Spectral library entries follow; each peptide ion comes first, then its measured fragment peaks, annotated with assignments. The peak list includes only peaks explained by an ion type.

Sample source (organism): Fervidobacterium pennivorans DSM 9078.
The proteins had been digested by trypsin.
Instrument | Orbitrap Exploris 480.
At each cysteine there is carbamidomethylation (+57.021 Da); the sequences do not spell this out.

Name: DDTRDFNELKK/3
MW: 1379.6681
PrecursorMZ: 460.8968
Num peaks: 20
120.081 385 imm(F)
129.102 999 y1-H2O
129.114 49 imm(R)
130.087 135 y1-NH3
147.113 253 y1
203.067 147 a2
231.060 84 b2
257.199 54 y2-H2O
275.208 107 y2
373.184 87 int(DTR)
388.291 82 y3
499.325 45 y4-H2O
517.336 64 y4
567.303 69 y9-NH3++
575.813 82 y9++
603.232 126 b5
631.376 49 y5
633.328 57 y10++
750.304 50 b6
864.352 57 b7
P(correct): 99%

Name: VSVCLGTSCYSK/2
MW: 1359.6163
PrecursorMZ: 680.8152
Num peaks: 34
129.102 105 y1-H2O
133.043 235 imm(C(cam))
136.076 65 imm(Y)
147.113 74 y1
159.113 264 a2
169.097 79 b2-H2O
187.108 320 b2
232.111 65 int(VC-CO)
233.091 33 int(YS-H2O)
234.145 98 y2
246.127 203 int(CL-CO)
251.103 32 int(YS)
260.106 194 int(VC)
268.166 236 b3-H2O
274.122 102 int(CL)
286.176 39 b3
347.138 119 int(SVC)
373.191 35 int(VCL)
397.208 88 y3
446.207 51 b4
529.224 36 y9-H2O++
538.227 58 y9++
557.237 130 y4
644.270 178 y5
745.317 150 y6
784.331 83 y7-H2O
802.339 999 y7
897.414 46 y8-H2O
915.423 572 y8
1057.446 61 y9-H2O
1058.436 68 y9-NH3
1075.453 562 y9
1174.523 128 y10
1261.552 111 y11
P(correct): 99%

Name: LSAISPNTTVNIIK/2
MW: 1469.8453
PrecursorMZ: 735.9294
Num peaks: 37
129.102 144 y1-H2O
130.087 57 y1-NH3
147.113 172 y1
157.133 194 int(AI-CO)
159.076 63 int(SA)
173.128 167 a2
183.113 399 b2-H2O
185.091 56 int(SP)
185.129 91 int(AI)
199.180 80 int(II-CO)
201.123 349 b2
212.103 73 int(PN)
216.098 103 int(NT)
227.176 68 int(II)
254.150 999 b3-H2O
260.197 109 y2
272.160 530 b3
313.152 72 int(PNT)
357.250 251 a4
359.192 157 int(SAIS)
385.245 52 b4
414.199 66 int(PNTT)
472.274 64 b5
487.324 155 y4
500.296 206 y9++
543.810 69 y10++
586.392 103 y5
627.310 58 int(PNTTVN)
687.439 65 y6
788.490 91 y7
902.527 141 y8
982.556 59 y9-NH3
999.580 951 y9
1069.592 86 y10-NH3
1086.614 884 y10
1199.698 141 y11
1270.725 56 y12
P(correct): 99%